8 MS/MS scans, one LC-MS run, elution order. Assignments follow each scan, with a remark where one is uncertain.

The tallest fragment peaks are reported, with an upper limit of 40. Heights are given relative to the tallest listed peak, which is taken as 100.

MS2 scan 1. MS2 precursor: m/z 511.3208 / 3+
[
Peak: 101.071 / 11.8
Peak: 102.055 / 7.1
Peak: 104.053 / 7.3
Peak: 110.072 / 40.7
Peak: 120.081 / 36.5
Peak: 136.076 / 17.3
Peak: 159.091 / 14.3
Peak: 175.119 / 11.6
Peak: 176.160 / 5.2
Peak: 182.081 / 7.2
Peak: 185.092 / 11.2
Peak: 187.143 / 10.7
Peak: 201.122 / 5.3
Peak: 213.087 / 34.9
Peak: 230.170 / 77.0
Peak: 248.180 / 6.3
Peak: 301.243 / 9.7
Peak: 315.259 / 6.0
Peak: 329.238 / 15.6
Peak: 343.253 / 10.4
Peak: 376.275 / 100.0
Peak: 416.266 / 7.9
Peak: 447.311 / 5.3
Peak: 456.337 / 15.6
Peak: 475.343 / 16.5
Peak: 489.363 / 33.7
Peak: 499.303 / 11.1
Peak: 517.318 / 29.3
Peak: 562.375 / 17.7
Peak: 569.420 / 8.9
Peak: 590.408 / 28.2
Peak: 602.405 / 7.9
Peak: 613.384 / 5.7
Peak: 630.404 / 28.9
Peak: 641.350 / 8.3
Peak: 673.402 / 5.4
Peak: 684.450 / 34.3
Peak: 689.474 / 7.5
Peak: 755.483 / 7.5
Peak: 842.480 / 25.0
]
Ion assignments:
m/z 376.275: y1
m/z 489.363: y2
m/z 590.408: y3
m/z 689.474: y4
m/z 329.238: b1
m/z 416.266: b2
m/z 517.318: b3
m/z 630.404: b4
m/z 842.480: b6
m/z 499.303: b3-H2O
m/z 301.243: a1
m/z 602.405: a4
m/z 230.170: cleaved tag
Match: [TMT6plex]-VSTLPDVTLK[TMT6plex] as its M+1 isotope (0.99)

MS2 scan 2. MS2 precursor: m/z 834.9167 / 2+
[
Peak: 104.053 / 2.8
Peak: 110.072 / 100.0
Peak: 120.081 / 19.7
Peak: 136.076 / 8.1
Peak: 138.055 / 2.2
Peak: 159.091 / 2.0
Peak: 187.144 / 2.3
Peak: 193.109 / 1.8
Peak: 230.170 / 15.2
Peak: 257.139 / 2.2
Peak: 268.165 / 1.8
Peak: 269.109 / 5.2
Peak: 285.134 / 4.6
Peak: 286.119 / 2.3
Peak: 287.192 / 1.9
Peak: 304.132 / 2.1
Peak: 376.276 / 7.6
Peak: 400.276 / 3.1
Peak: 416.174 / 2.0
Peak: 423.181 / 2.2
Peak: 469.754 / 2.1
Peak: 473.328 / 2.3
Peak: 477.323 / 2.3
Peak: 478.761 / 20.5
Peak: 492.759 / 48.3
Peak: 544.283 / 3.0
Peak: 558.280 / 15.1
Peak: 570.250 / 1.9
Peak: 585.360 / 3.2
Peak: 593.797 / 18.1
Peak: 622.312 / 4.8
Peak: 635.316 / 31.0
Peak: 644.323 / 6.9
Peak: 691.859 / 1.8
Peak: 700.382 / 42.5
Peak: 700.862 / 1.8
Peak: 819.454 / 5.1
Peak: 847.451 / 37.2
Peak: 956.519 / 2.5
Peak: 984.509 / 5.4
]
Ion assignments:
m/z 287.192: b1
m/z 400.276: b2
m/z 585.360: b4
m/z 700.382: b5
m/z 847.451: b6
m/z 984.509: b7
m/z 492.759: b7^2
m/z 558.280: b8^2
m/z 593.797: b9^2
m/z 644.323: b10^2
m/z 700.862: b11^2
m/z 635.316: b10-H2O^2
m/z 691.859: b11-H2O^2
m/z 819.454: a6
m/z 956.519: a7
m/z 257.139: FH-CO internal
m/z 285.134: FH internal
m/z 304.132: MAT internal
m/z 416.174: FHM internal
m/z 104.053: M immonium
m/z 110.072: H immonium
m/z 120.081: F immonium
m/z 136.076: Y immonium
m/z 230.170: cleaved tag
Match: [TMT6plex]-GLGQDFHMATLYS (0.99)

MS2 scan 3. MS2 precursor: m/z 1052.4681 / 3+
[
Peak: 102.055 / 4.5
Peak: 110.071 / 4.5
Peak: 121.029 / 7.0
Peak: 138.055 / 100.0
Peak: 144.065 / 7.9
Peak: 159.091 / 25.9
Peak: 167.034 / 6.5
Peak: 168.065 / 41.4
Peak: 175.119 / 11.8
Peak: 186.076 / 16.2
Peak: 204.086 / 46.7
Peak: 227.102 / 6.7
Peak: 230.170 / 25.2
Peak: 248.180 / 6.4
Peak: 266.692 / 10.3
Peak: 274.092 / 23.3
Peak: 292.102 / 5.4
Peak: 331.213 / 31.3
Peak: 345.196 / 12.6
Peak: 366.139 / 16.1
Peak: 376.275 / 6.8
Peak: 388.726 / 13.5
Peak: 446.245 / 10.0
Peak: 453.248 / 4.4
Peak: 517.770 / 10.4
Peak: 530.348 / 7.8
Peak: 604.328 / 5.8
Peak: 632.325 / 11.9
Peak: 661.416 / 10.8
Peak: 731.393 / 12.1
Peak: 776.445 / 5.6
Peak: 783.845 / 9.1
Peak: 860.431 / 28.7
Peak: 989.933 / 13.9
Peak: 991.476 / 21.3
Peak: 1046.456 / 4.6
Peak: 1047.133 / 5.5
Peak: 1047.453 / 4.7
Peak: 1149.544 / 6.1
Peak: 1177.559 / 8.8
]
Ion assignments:
m/z 175.119: y1
m/z 266.692: y2^2
m/z 661.416: y3
m/z 331.213: y3^2
m/z 776.445: y4
m/z 388.726: y4^2
m/z 453.248: y5^2
m/z 517.770: y6^2
m/z 783.845: y10^2
m/z 989.933: y14^2
m/z 345.196: b1
m/z 446.245: b2
m/z 632.325: b3
m/z 731.393: b4
m/z 860.431: b5
m/z 991.476: b6
m/z 1177.559: b7
m/z 604.328: a3
m/z 1046.456: p-H2O^3
m/z 227.102: PE internal
m/z 102.055: E immonium
m/z 159.091: W immonium
m/z 230.170: cleaved tag
Match: [TMT6plex]-DTWVEMWPEADEC[Carbamidomethyl]QDEEN[Deamidated]EK[TMT6plex]R (0.99)

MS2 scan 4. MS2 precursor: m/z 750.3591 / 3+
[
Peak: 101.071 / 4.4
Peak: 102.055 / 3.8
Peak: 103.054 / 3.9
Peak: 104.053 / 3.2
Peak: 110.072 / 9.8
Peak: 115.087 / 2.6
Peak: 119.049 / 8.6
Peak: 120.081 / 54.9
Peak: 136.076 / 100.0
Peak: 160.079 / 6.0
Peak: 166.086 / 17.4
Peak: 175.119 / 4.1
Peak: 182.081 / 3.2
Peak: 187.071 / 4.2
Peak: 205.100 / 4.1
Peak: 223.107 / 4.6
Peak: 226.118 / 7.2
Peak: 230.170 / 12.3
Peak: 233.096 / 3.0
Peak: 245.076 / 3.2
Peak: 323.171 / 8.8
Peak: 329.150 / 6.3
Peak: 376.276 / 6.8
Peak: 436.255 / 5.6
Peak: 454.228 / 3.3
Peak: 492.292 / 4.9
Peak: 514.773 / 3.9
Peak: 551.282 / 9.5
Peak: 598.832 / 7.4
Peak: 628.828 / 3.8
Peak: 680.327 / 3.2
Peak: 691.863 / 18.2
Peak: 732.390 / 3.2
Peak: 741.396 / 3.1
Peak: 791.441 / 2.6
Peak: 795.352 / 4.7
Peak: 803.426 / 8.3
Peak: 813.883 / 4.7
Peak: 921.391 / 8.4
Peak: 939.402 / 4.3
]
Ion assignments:
m/z 182.081: y1
m/z 732.390: b4
m/z 803.426: b5
m/z 514.773: b7^2
m/z 628.828: b9^2
m/z 813.883: b13-H2O^2
m/z 226.118: PQ internal
m/z 245.076: DE internal
m/z 454.228: PQLD internal
m/z 101.071: Q immonium
m/z 102.055: E immonium
m/z 110.072: H immonium
m/z 120.081: F immonium
m/z 136.076: Y immonium
m/z 230.170: cleaved tag
Match: [TMT6plex]-YHTTAPQLDEDGSYFLY (0.60)

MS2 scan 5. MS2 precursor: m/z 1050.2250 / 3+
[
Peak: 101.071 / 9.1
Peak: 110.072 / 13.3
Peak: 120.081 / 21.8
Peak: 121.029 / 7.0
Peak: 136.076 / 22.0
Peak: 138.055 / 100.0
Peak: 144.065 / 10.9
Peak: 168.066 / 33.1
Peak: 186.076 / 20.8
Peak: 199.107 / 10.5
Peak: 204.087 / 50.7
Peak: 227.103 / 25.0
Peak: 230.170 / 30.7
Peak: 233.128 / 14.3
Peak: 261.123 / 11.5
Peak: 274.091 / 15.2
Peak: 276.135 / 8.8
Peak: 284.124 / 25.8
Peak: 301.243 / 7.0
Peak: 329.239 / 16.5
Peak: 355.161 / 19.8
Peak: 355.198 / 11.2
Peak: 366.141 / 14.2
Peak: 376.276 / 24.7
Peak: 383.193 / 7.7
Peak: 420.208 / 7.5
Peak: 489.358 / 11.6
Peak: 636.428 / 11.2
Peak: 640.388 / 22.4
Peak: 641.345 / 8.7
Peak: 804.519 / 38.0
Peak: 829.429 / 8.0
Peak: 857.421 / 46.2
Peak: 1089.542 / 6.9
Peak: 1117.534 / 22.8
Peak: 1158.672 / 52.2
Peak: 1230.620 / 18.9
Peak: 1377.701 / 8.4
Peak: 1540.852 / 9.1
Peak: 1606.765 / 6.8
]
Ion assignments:
m/z 376.276: y1
m/z 489.358: y2
m/z 636.428: y3
m/z 804.519: y5
m/z 1158.672: y8
m/z 1540.852: y12
m/z 641.345: b5
m/z 857.421: b7
m/z 1117.534: b9
m/z 1230.620: b10
m/z 829.429: a7
m/z 1089.542: a9
m/z 284.124: GPE internal
m/z 355.161: PEQ internal
m/z 383.193: PEGV internal
m/z 101.071: Q immonium
m/z 120.081: F immonium
m/z 136.076: Y immonium
m/z 230.170: cleaved tag
Match: [TMT6plex]-GAGPESEPYIFQTPEGVPEQPAFLK[TMT6plex] as its M+2 isotope (0.90)

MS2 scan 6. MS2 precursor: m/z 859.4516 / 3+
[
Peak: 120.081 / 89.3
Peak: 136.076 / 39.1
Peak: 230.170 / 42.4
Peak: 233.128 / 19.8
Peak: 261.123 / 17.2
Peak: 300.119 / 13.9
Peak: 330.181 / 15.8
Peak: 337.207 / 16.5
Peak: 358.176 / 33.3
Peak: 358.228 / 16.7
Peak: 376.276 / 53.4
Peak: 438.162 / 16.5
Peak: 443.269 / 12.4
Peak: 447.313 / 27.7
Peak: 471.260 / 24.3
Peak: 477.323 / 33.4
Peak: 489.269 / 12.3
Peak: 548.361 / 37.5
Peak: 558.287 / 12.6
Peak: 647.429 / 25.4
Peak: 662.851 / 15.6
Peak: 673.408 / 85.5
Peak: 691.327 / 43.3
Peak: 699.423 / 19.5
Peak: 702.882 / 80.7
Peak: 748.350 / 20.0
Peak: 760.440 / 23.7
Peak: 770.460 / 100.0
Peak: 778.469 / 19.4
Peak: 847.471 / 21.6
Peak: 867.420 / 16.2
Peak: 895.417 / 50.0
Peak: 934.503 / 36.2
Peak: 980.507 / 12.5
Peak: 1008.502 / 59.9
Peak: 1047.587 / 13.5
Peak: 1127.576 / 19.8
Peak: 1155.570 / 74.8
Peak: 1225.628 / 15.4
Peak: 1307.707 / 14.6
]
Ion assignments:
m/z 376.276: y1
m/z 447.313: y2
m/z 673.408: y4
m/z 337.207: y4^2
m/z 760.440: y5
m/z 847.471: y6
m/z 934.503: y7
m/z 1047.587: y8
m/z 1307.707: y10
m/z 702.882: y11^2
m/z 358.228: b1
m/z 358.176: PPY internal
m/z 471.260: PPYL internal
m/z 120.081: F immonium
m/z 136.076: Y immonium
m/z 230.170: cleaved tag
Match: [TMT6plex]-QM[Oxidation]SNGFLFPPYLSSSPEAK[TMT6plex] as its M+2 isotope (0.50); alternatively [TMT6plex]-QMSNGFLFP[Oxidation]PYLSSSPEAK[TMT6plex] as its M+2 isotope (0.45)
Positional isomers that this scan does not fully resolve.

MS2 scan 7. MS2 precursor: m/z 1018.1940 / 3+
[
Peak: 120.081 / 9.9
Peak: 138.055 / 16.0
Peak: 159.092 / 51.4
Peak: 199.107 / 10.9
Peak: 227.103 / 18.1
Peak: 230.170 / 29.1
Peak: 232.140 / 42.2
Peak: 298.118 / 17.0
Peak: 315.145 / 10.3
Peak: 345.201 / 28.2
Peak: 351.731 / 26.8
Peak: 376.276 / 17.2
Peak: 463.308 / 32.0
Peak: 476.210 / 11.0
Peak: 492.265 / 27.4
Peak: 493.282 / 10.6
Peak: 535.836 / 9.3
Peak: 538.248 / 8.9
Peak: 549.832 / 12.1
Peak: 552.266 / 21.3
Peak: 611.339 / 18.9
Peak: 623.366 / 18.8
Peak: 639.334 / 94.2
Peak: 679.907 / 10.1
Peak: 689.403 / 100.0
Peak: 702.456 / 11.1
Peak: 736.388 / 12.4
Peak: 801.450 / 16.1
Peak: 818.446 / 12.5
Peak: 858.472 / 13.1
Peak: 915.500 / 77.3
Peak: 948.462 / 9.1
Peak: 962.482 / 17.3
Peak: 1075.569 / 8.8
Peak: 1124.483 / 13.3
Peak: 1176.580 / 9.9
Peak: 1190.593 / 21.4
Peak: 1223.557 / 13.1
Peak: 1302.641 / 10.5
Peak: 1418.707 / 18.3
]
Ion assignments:
m/z 232.140: y2
m/z 476.210: y4
m/z 1124.483: y10
m/z 1223.557: y11
m/z 702.456: b2
m/z 351.731: b2^2
m/z 549.832: b6^2
m/z 623.366: b7^2
m/z 679.907: b8^2
m/z 801.450: b10^2
m/z 858.472: b11^2
m/z 120.081: F immonium
m/z 230.170: cleaved tag
Match: [TMT6plex]-K[TMT6plex]DPEGLFLQDNIVAEFSVDEN[Deamidated]GR as its M+1 isotope (0.90)

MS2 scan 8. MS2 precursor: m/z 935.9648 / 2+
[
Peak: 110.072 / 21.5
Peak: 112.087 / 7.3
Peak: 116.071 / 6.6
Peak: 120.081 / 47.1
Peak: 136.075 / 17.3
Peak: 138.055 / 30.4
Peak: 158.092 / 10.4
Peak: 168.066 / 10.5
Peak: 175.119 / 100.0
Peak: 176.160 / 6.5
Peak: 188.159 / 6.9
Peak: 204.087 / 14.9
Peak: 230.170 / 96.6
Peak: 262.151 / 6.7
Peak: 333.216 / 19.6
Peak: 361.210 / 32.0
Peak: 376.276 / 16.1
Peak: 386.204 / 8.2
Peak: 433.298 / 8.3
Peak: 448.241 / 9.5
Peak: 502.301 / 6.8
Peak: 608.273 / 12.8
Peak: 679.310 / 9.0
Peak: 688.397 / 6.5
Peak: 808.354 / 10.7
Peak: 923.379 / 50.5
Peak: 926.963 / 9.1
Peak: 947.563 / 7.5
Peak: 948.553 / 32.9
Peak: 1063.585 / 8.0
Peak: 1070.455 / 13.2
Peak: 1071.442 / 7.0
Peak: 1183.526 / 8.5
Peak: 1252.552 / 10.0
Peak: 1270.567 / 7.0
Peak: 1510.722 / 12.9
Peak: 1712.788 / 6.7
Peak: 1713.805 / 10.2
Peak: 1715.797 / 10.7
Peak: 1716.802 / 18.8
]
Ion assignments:
m/z 175.119: y1
m/z 502.301: y4
m/z 688.397: y6
m/z 948.553: y8
m/z 1063.585: y9
m/z 1510.722: y13
m/z 361.210: b1
m/z 448.241: b2
m/z 608.273: b3
m/z 679.310: b4
m/z 808.354: b5
m/z 923.379: b6
m/z 1070.455: b7
m/z 1183.526: b8
m/z 1270.567: b9
m/z 158.092: y1-NH3
m/z 386.204: y3-NH3
m/z 1252.552: b9-H2O
m/z 333.216: a1
m/z 926.963: p-H2O^2
m/z 112.087: R-NH3 immonium
m/z 120.081: F immonium
m/z 230.170: cleaved tag
Match: [TMT6plex]-MSC[Carbamidomethyl]AEDFLSVVLN[Deamidated]R (0.99)

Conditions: This one is from Canis lupus familiaris. Sample details: material: cerebrospinal fluid. The proteins underwent trypsin digestion. Mass spectrometer: Q Exactive Plus.